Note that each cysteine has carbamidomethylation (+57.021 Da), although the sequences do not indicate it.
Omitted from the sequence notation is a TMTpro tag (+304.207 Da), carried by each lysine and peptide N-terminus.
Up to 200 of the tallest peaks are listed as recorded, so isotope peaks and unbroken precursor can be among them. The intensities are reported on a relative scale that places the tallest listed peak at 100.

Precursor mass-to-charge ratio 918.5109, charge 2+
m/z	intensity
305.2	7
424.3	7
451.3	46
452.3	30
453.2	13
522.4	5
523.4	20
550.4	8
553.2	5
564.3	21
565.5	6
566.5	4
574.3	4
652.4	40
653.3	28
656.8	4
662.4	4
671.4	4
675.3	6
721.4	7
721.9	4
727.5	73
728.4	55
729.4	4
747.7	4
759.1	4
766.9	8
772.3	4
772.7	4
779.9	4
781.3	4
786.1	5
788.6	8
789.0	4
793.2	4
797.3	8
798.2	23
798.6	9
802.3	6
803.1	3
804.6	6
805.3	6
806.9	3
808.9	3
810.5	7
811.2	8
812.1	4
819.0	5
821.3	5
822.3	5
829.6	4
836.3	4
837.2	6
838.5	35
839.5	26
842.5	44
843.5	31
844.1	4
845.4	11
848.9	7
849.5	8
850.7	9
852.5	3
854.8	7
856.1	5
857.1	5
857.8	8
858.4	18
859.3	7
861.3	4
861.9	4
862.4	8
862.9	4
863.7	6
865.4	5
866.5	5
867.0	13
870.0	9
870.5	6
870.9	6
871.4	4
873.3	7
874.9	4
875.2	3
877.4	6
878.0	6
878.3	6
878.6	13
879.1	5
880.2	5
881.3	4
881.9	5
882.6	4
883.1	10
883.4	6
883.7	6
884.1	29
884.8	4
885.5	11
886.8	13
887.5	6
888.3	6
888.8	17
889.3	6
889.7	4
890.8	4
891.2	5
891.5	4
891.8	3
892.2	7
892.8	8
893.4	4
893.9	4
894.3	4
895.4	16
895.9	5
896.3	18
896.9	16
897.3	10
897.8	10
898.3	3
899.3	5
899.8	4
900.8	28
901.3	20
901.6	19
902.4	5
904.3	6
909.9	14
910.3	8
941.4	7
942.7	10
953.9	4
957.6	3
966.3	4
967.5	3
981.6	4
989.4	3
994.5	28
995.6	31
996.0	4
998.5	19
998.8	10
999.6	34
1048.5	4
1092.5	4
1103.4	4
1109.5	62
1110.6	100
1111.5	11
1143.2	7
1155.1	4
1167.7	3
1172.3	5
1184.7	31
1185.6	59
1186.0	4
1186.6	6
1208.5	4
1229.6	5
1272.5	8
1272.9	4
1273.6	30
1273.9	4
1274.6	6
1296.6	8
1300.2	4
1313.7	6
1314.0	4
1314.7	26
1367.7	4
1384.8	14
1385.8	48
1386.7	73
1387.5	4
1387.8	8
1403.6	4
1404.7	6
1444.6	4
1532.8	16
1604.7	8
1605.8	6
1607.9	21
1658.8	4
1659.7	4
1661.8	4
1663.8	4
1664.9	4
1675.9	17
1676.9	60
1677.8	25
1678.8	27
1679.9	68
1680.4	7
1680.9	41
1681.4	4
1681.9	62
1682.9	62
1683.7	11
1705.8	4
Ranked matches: {"FAEWGVDYLK": 0.99}
Modified residues: only the fixed ones
Formula: C76[13C]14H132N14[15N]4O22
Mass error: -2.3 ppm
Backbone bonds with an ion: 9 of 9
Source protein: Alpha-galactosidase (KY5_0888, A0A291Q335)
Protein's organism: Streptomyces formicae
Precursor neutral mass: 1835.007 Da
Stretches of unproven order: none
Assigned peaks: 424.3 is a1, 451.3 is y1, 452.3 is b1, 523.4 is b2, 564.3 is y2, 565.5 is y2 isotope, 652.4 is b3, 727.5 is y3, 810.5 is a4, 838.5 is b4, 842.5 is y4, 877.4 is b5-18, 895.4 is b5, 981.6 is y6-17, 994.5 is b6, 998.5 is y6, 1109.5 is b7, 1167.7 is y7-17, 1184.7 is y7, 1272.5 is b8, 1313.7 is y8, 1384.8 is y9, 1385.8 is b9

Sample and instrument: Species: Streptomyces formicae. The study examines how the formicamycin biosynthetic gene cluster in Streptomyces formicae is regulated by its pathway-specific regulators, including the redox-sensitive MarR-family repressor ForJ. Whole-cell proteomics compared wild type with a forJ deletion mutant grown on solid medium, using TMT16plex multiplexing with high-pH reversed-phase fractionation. Experimental condition: material: whole-cell biomass; medium: SFM agar; time: 5 days growth. For digestion, trypsin was used. Peptides were fragmented with CID and the spectra were recorded on Orbitrap Eclipse. Low-resolution MS/MS; allow 0.5 m/z on fragment masses.